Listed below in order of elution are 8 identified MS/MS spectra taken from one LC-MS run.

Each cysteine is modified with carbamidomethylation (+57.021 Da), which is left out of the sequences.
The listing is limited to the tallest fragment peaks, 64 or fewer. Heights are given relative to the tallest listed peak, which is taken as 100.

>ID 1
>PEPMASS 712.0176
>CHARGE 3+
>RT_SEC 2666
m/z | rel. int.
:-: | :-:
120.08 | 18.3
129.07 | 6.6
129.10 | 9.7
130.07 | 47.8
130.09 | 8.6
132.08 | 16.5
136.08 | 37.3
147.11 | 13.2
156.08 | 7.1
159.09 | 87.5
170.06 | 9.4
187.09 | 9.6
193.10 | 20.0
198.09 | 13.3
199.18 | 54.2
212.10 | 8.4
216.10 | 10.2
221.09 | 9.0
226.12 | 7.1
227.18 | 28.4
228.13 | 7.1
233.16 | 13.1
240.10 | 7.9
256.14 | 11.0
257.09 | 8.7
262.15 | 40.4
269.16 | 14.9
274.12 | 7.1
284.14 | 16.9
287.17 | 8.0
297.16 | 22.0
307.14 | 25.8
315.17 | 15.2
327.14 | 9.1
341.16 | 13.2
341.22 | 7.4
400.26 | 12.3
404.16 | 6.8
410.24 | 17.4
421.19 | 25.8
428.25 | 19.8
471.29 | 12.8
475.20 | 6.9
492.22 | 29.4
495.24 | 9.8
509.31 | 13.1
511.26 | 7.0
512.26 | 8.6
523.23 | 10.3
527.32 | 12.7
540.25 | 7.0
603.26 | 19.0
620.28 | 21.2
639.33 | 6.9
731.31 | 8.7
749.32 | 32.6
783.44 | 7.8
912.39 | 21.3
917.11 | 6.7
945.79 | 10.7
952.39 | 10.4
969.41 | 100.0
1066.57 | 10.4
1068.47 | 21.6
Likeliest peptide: AGSVLVQAGPWVGYEQANCK
Estimated confidence: secure, 99%
Share of listed intensity explained: 66%
Observed mass: 2133.031 Da
Order not fixed by the main ion series: A1-G2, Q7-G9, P10-W11
What each peak is: 969.41 [y8+], 159.09 [imm. W], 136.08 [imm. Y], 749.32 [y6+], 492.22 [y4+], 307.14 [y2+], 421.19 [y3+], 297.16 [b4-H2O+], 1068.47 [y9+], 912.39 [y7+], 620.28 [y5+], 193.10 [int(GY-CO)], 428.25 [b5+], 603.26 [y5-NH3+], 410.24 [b5-H2O+], 284.14 [int(PW)], 315.17 [b4+], 198.09 [b3-H2O+], 147.11 [y1+], 341.16 [int(GPW)], 509.31 [b6-H2O+], 527.32 [b6+], 400.26 [a5+], 256.14 [int(PW-CO)], 952.39 [y8-NH3+], 1066.57 [b11+], 216.10 [b3+], 129.10 [y1-H2O+], 221.09 [int(GY)], 731.31 [y6-H2O+], 130.09 [y1-NH3+], 287.17 [a4+], 783.44 [b9+], 341.22 [int(LVQ)], 226.12 [int(AGP)], 228.13 [int(VQ)], 475.20 [y4-NH3+], 404.16 [y3-NH3+], 129.07 [b2+]

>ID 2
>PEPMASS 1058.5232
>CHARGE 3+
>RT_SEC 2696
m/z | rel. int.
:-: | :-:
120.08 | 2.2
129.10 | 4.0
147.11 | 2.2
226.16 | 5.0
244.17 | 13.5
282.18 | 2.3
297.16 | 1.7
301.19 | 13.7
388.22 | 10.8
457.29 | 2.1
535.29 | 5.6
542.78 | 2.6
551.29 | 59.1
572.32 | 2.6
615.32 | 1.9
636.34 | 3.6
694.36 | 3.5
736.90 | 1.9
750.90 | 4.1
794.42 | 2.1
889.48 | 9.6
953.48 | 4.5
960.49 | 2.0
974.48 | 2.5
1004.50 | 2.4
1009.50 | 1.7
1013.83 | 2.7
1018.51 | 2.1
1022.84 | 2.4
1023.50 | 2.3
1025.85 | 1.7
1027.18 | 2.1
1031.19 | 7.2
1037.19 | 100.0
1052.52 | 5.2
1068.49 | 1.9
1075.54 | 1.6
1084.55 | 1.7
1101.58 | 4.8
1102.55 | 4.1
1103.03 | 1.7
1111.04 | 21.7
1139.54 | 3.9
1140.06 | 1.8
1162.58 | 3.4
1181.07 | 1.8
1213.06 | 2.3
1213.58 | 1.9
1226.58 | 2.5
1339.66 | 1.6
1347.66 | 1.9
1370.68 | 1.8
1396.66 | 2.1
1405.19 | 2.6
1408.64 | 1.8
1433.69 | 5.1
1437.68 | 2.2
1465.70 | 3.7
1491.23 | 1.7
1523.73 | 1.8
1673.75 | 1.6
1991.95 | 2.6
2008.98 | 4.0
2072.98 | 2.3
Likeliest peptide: RYRLPSNVDQSALSCSLSADGM(ox)LTFSGPK
Estimated confidence: secure, 99%
Share of listed intensity explained: 82%
Observed mass: 3172.548 Da
Order not fixed by the main ion series: R1-D9, S11-A12, C15-S16, A19-D20, G21-M22
What each peak is: 1037.19 [parent-CH4SO+++], 551.29 [b9++], 1111.04 [b20++], 301.19 [y3+], 244.17 [y2+], 388.22 [y4+], 889.48 [y9-CH4SO+], 535.29 [y5+], 1052.52 [parent-H2O+++], 226.16 [y2-H2O+], 1101.58 [b9+], 953.48 [y9+], 750.90 [b13++], 129.10 [y1-H2O+], 2008.98 [y20-CH4SO+], 1139.54 [y11+], 1465.70 [b27++], 636.34 [y6+], 694.36 [b12++], 1162.58 [y12-CH4SO+], 542.78 [b9-NH3++], 974.48 [b17++], 1226.58 [y12+], 1004.50 [y10-CH4SO+], 1213.06 [b22++], 2072.98 [y20+], 147.11 [y1+], 120.08 [imm. F], 794.42 [b14++], 615.32 [b10++], 1370.68 [b12-NH3+], 1009.50 [b18-NH3++], 1084.55 [b9-NH3+], 1339.66 [y13+], 1075.54 [y11-CH4SO+], 1673.75 [y16+]

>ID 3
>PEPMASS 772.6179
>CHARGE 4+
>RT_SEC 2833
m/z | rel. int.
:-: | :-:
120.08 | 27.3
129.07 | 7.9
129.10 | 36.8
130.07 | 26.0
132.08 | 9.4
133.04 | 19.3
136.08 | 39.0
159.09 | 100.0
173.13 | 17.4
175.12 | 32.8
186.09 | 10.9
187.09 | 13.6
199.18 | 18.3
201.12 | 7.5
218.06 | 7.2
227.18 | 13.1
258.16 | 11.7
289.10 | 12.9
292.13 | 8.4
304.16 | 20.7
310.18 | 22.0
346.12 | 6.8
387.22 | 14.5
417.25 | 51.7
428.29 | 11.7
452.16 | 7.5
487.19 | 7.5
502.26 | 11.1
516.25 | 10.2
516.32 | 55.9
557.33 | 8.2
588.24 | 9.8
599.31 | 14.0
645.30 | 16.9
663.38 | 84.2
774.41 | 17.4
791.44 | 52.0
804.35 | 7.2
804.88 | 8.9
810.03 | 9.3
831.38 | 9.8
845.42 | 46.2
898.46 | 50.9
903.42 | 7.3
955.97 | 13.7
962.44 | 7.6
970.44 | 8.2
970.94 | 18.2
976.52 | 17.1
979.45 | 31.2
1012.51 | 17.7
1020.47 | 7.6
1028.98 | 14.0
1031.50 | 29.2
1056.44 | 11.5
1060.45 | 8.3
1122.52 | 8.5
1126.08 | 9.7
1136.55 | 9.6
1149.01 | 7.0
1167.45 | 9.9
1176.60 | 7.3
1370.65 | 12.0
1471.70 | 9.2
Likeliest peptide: SLKVECGAWVGYEHTSFCGQQFVLER
Estimated confidence: secure, 99%
Share of listed intensity explained: 67%
Observed mass: 3086.442 Da
Order not fixed by the main ion series: S1-L2, K3-V4, C6-A8, G11-E13, S16-F17, G19-Q20
What each peak is: 159.09 [imm. W], 663.38 [y5+], 516.32 [y4+], 791.44 [y6+], 417.25 [y3+], 845.42 [b8+], 136.08 [imm. Y], 175.12 [y1+], 979.45 [y16++], 1031.50 [b9+], 120.08 [imm. F], 304.16 [y2+], 133.04 [imm. C(cam)], 970.94 [y16-NH3++], 173.13 [a2+], 976.52 [y8+], 387.22 [y6-H2O++], 1028.98 [y17++], 289.10 [int(CGA)], 1370.65 [y11+], 428.29 [b4+], 186.09 [int(GQ)], 516.25 [b9++], 1136.55 [y9+], 1471.70 [y12+], 804.88 [y13++], 970.44 [y16-H2O++], 557.33 [b5+], 129.07 [int(GA)], 1020.47 [y17-NH3++], 487.19 [int(GYEH)], 201.12 [b2+], 452.16 [int(SFCG)], 218.06 [int(CG)], 1149.01 [b20++], 346.12 [int(CGQ)]

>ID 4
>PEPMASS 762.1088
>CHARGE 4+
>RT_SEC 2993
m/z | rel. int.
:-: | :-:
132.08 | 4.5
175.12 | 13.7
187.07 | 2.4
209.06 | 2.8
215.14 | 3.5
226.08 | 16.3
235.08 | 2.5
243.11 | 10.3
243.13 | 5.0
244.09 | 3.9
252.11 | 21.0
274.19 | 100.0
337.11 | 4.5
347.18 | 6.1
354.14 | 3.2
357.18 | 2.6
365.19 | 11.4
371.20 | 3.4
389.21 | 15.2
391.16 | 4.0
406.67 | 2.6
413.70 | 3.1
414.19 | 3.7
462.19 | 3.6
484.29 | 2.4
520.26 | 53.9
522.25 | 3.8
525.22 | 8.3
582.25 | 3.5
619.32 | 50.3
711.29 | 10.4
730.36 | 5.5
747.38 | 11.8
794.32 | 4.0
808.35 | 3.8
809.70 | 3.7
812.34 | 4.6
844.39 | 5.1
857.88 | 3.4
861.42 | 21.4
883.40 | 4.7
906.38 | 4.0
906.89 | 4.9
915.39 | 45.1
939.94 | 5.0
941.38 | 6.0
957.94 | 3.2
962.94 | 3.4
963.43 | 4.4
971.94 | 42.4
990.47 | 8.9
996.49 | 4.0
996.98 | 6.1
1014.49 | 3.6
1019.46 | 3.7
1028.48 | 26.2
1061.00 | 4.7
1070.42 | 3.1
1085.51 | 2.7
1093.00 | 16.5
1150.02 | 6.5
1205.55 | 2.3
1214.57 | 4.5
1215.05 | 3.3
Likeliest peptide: HNLCGETEEEM(ox)IRVDILENQVMDVR
Estimated confidence: secure, 99%
Share of listed intensity explained: 89%
Observed mass: 3044.406 Da
Order not fixed by the main ion series: H1-N2, E10-R13
What each peak is: 274.19 [y2+], 520.26 [y4+], 619.32 [y5+], 915.39 [b15++], 971.94 [b16++], 1028.48 [b17++], 861.42 [y7+], 252.11 [b2+], 1093.00 [b18++], 226.08 [int(EN-H2O)], 389.21 [y3+], 175.12 [y1+], 747.38 [y6+], 365.19 [b3+], 711.29 [b6+], 243.11 [int(NQ)], 990.47 [y8+], 525.22 [b4+], 1150.02 [b19++], 347.18 [b3-H2O+], 941.38 [b8+], 730.36 [y6-NH3+], 844.39 [y7-NH3+], 243.13 [int(LE)], 906.89 [b15-NH3++], 812.34 [b7+], 963.43 [b16-NH3++], 794.32 [b7-H2O+], 906.38 [b15-H2O++], 244.09 [int(EN)], 808.35 [b13++], 809.70 [b20+++], 1019.46 [b17-H2O++], 462.19 [b8-H2O++], 215.14 [int(LE-CO)], 582.25 [b5+], 857.88 [b14++], 371.20 [y3-H2O+], 962.94 [b16-H2O++], 1070.42 [b9+], 357.18 [int(LEN)], 406.67 [b7++], 235.08 [b2-NH3+], 187.07 [int(GE)], 484.29 [int(IRVD)]

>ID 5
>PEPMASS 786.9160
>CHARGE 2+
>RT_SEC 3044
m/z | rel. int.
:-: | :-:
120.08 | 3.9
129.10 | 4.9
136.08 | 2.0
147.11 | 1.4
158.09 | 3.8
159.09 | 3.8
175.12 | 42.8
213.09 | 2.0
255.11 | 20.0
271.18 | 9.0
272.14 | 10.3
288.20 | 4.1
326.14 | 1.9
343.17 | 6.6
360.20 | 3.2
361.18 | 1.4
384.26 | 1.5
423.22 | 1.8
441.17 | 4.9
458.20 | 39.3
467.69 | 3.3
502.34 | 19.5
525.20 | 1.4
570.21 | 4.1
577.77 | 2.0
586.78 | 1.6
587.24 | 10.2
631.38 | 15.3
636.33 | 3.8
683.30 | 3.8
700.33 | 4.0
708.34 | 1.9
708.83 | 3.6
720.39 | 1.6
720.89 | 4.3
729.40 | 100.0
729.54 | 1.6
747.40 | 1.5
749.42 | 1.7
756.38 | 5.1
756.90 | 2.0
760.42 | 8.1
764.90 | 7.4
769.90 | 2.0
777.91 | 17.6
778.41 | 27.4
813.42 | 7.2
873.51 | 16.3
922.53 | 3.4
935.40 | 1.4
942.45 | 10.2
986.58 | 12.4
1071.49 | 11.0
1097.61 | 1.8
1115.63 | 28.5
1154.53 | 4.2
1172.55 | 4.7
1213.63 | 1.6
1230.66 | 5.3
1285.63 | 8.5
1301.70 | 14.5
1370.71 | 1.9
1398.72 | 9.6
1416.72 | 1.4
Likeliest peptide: DRADEILEETLLR
Estimated confidence: secure, 99%
Share of listed intensity explained: 86%
Observed mass: 1571.817 Da
Order not fixed by the main ion series: none
What each peak is: 729.40 [y12++], 175.12 [y1+], 458.20 [b4+], 1115.63 [y9+], 778.41 [parent-NH3++], 255.11 [b2-NH3+], 502.34 [y4+], 777.91 [parent-H2O++], 873.51 [y7+], 631.38 [y5+], 1301.70 [y11+], 986.58 [y8+], 272.14 [b2+], 587.24 [b5+], 942.45 [b8+], 1398.72 [b12+], 271.18 [y2-NH3+], 1285.63 [b11+], 760.42 [y6+], 813.42 [b7+], 343.17 [b3+], 1230.66 [y10+], 441.17 [b4-NH3+], 1172.55 [b10+], 720.89 [y12-NH3++], 1154.53 [b10-H2O+], 570.21 [b5-NH3+], 288.20 [y2+], 700.33 [b6+], 683.30 [b6-NH3+], 158.09 [y1-NH3+], 577.77 [b10-H2O++], 326.14 [b3-NH3+], 1370.71 [a12+], 1097.61 [y9-H2O+], 1213.63 [y10-NH3+], 586.78 [b10++], 384.26 [y3-NH3+]

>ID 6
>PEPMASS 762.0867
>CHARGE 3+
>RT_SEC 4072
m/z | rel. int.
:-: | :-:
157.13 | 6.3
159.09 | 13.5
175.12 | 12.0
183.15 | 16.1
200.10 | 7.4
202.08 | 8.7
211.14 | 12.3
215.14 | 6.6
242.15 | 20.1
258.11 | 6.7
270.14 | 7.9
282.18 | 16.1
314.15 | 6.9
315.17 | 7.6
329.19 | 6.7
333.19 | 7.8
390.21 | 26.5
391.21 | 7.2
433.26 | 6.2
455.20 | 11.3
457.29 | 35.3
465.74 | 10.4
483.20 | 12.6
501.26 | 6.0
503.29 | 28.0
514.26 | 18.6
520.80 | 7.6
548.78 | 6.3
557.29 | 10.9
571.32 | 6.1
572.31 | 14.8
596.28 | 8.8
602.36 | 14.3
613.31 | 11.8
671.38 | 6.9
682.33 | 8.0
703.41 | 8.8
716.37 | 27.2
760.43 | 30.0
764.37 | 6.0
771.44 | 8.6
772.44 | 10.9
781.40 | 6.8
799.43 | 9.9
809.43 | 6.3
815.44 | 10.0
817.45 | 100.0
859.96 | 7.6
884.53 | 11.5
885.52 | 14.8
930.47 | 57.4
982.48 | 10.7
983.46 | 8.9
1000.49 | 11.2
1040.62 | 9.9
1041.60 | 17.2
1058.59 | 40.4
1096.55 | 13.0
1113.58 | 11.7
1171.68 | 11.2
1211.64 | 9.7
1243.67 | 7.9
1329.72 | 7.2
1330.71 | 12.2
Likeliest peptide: QANWLSVSNIIQLGGTVIGSAR
Estimated confidence: secure, 99%
Share of listed intensity explained: 50%
Observed mass: 2283.238 Da
Order not fixed by the main ion series: Q1-A2, W4-L5, S6-N9, Q12-L13, S20-A21
What each peak is: 817.45 [y9+], 1058.59 [y11+], 760.43 [y8+], 503.29 [y5+], 390.21 [y4+], 242.15 [int(IQ)], 602.36 [y6+], 159.09 [imm. W], 1096.55 [b10-NH3+], 483.20 [b4-NH3+], 175.12 [y1+], 613.31 [b5+], 1113.58 [b10+], 1000.49 [b9+], 1171.68 [y12+], 982.48 [b9-H2O+], 983.46 [b9-NH3+], 703.41 [y7+], 596.28 [b5-NH3+], 202.08 [int(SN)], 682.33 [b6-H2O+], 333.19 [y3+], 520.80 [y11-H2O++], 315.17 [int(SNI)], 200.10 [b2+], 314.15 [b3+], 781.40 [b7-H2O+]

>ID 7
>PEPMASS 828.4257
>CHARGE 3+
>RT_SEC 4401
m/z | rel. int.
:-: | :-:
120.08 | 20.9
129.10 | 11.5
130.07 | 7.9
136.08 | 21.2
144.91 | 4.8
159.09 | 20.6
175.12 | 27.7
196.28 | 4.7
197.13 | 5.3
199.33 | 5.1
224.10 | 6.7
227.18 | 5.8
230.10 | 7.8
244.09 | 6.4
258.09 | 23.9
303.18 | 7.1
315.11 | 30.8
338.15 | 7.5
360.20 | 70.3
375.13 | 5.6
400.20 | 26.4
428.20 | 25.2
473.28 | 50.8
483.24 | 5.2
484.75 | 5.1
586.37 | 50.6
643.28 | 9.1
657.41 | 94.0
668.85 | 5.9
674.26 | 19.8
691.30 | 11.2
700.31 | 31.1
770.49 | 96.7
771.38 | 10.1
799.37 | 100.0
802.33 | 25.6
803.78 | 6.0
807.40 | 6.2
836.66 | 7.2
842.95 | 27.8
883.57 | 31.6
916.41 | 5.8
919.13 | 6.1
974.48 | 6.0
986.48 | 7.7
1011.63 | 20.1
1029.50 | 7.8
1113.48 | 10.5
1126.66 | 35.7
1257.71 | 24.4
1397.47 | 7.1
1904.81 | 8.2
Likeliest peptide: AEHSFAGVPCGIMDQLIALLGQR
Estimated confidence: secure, 99%
Share of listed intensity explained: 79%
Observed mass: 2482.255 Da
Order not fixed by the main ion series: A1-H3, S4-A6, P9-G11
What each peak is: 799.37 [b8+], 770.49 [y7+], 657.41 [y6+], 360.20 [y3+], 473.28 [y4+], 586.37 [y5+], 1126.66 [y10+], 883.57 [y8+], 700.31 [b7+], 315.11 [int(PCG)], 842.95 [y15++], 175.12 [y1+], 428.20 [int(PCGI)], 1257.71 [y11+], 258.09 [int(PC)], 120.08 [imm. F], 1011.63 [y9+], 674.26 [int(PCGIMD)], 1113.48 [b11+], 771.38 [a8+], 643.28 [b6+], 230.10 [int(PC-CO)], 338.15 [b3+], 303.18 [y2+], 244.09 [int(DQ)], 227.18 [int(LI)], 375.13 [int(MDQ)], 197.13 [int(VP)]

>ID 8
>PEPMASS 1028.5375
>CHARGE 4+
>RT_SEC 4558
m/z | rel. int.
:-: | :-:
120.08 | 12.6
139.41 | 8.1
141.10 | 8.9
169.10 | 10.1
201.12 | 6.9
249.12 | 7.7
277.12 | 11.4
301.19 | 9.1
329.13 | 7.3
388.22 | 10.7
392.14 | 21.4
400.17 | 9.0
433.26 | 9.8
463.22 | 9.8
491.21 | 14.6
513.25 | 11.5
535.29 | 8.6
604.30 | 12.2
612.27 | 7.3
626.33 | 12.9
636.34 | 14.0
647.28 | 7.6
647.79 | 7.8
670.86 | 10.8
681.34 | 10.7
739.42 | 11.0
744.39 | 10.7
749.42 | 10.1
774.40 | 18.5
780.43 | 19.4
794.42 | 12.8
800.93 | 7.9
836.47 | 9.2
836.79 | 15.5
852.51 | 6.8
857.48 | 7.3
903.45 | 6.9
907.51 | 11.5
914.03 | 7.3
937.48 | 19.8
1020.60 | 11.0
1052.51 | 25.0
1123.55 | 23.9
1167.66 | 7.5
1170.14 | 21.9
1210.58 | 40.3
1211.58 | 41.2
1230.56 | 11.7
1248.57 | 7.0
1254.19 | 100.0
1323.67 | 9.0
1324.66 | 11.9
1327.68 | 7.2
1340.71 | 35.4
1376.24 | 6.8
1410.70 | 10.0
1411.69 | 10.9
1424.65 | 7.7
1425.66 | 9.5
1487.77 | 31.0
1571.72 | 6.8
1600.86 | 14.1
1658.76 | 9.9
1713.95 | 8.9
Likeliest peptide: FEDVLGLEEESLGSVPAPACALLLLFPLTAQHENFRK
Estimated confidence: probable, 90%
Share of listed intensity explained: 55%
Observed mass: 4110.121 Da
Order not fixed by the main ion series: F1-E2, G6-L7, E9-S11, L12-V15, P16-A17, P18-L22, P27-K37
What each peak is: 1254.19 [y22++], 1340.71 [y11+], 1487.77 [y12+], 1170.14 [y20++], 392.14 [b3+], 780.43 [y20+++], 774.40 [b7+], 491.21 [b4+], 1600.86 [y13+], 626.33 [int(PACALL)], 120.08 [imm. F], 604.30 [b5+], 1230.56 [b11-H2O+], 513.25 [int(PACAL)], 277.12 [b2+], 670.86 [y11++], 744.39 [y12++], 169.10 [int(PA)], 463.22 [a4+], 433.26 [y3-NH3+], 836.47 [y22+++], 400.17 [int(APAC)], 141.10 [int(PA-CO)], 1713.95 [y14+], 800.93 [y13++], 249.12 [a2+], 329.13 [int(PAC)], 914.03 [y15++], 857.48 [y14++], 1248.57 [b11+], 201.12 [int(SL)], 903.45 [b8+]

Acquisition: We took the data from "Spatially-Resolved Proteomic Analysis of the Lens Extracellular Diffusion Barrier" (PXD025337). The biological source of the sample is Bos taurus. Enzyme used for proteolysis: trypsin. Mass spectrometer: Q Exactive Plus. Fragmentation method: HCD.